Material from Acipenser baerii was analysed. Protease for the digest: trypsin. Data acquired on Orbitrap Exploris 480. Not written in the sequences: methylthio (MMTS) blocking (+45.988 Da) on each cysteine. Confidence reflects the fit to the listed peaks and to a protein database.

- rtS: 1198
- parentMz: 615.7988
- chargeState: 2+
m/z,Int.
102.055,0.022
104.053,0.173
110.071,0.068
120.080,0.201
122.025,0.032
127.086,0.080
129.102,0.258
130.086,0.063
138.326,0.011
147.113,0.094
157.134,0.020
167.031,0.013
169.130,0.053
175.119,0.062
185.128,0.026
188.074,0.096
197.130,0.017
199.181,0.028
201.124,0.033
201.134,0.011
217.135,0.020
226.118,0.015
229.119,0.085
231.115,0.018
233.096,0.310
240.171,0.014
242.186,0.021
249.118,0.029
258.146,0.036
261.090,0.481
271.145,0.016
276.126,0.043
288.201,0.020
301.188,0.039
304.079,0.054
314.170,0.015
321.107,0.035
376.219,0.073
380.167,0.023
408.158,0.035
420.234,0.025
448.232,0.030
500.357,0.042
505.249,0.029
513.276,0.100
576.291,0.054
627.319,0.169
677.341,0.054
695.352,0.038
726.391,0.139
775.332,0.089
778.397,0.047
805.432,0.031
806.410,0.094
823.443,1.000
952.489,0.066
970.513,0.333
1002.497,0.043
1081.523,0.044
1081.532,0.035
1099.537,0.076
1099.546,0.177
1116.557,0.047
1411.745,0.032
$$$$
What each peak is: 823.443 is y8, 261.090 is b2, 970.513 is y9, 233.096 is a2, 129.102 is y1-H2O, 120.080 is immonium F, 1099.546 is y10, 104.053 is immonium M, 627.319 is y6, 726.391 is y7, 513.276 is y5, 147.113 is y1, 806.410 is y8-NH3, 376.219 is y4, 110.071 is immonium H, 952.489 is y9-H2O, 130.086 is y1-NH3, 576.291 is internal-PVNHGA, 301.188 is y3-H2O, 408.158 is b3, 1081.532 is y10-H2O, 805.432 is y8-H2O, 448.232 is internal-PVNH, 505.249 is internal-PVNHG, 380.167 is a3, 102.055 is immonium E, 197.130 is internal-PV, 314.170 is y6²⁺
Assignment: MEFPVNHGATK (99%)
Modifications: none
Calculated monoisotopic mass: 1229.5863 Da
Mass error: -2.6 ppm
Explained intensity: 75%
Cleavages seen: 8 of 10
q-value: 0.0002
Source protein: Ubiquitin carboxyl-terminal hydrolase (Uchl1, A0AAD8GJD3)
Precursor neutral mass: 1229.583 Da
Stretches of unproven order: G8-T10